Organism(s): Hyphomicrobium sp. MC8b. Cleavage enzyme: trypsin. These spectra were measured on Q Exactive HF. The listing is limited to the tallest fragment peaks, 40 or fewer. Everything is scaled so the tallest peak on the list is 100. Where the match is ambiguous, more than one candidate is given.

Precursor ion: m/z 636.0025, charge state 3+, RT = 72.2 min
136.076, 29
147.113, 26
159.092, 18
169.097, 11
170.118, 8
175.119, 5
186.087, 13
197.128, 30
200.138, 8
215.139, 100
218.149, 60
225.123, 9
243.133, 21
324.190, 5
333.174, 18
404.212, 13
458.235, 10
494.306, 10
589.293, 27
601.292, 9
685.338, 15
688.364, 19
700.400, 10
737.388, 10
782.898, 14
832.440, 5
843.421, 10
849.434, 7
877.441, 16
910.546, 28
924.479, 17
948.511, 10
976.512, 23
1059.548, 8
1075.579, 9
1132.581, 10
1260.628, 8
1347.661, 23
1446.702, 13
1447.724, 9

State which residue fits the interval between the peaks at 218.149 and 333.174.
The observed gap, 115.025, agrees with the residue mass of aspartate (D), 115.027.

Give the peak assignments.
y1 147.11
y2 218.15
y3 333.17
y4 404.21
y6 589.29
y7 688.36
y14²⁺ 782.90
y15²⁺ 832.44
b2 243.13
y2-H2O 200.14
b2-H2O 225.12
b3-H2O 324.19
b8-H2O 924.48
a2 215.14
int GQ 186.09
immonium Y 136.08

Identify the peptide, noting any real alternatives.
EIVSELDRYIVGQADAK - firm, 99%

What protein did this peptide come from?
ATP-dependent protease ATPase subunit HslU (hslU, A0A1I7NSZ4, Hyphomicrobium facile), residues 8 to 24.

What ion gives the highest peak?
The ion a2 accounts for m/z 215.139: the first 2 residues (EI), charge 1+, minus CO.

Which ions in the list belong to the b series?
b2.

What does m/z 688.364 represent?
m/z 688.364 corresponds to y7, i.e. the last 7 residues (VGQADAK), charge 1+.